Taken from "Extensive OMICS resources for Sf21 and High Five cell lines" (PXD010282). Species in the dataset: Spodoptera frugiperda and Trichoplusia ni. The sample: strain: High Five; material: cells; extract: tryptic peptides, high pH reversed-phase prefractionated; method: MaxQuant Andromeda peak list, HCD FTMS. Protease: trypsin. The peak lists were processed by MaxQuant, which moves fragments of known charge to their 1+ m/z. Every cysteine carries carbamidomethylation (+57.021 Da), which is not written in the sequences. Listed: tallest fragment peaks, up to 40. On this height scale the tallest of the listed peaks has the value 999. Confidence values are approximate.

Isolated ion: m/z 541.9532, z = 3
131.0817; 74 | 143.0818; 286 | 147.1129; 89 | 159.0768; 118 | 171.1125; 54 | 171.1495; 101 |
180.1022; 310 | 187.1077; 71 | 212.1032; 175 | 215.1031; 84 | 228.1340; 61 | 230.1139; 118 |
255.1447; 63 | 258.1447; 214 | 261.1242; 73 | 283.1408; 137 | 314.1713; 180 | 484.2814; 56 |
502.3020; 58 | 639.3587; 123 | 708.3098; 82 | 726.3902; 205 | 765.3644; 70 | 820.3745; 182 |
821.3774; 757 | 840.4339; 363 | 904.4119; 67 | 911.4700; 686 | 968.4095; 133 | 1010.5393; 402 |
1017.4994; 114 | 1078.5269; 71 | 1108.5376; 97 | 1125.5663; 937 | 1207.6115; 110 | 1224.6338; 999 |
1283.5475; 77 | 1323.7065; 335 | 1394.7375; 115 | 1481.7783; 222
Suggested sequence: AASAVVDVANSHQNIK
Certainty: 99%
PTMs: none; Formula: C68H114N22O24; Calculated mass: 1622.8376 Da; Matched intensity: 75%; Bond coverage: 12 of 15; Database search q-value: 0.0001; Protein: Coronin (LOC113491793, A0A7E5V8Z5); Taxon: Trichoplusia ni; Order not shown by the fragments: Q13-I15
Peak annotations: y1 = 147.11 | y4 = 502.30 | y5 = 639.36 | y6 = 726.39 | y7 = 840.43 | y8 = 911.47 | y9 = 1010.54 | y10 = 1125.57 | y11 = 1224.63 | y12 = 1323.71 | y13 = 1394.74 | y14 = 1481.78 | b2 = 143.08 | b3 = 230.11 | y10-17 = 1108.54 | y11-17 = 1207.61 | b3-18 = 212.10 | b4-18 = 283.14 | AS-28 internal = 131.08 | AS internal = 159.08 | AV internal = 171.11 | VD-28 internal = 187.11 | VD internal = 215.10 | NI internal = 228.13 | SAV internal = 258.14 | VVD internal = 314.17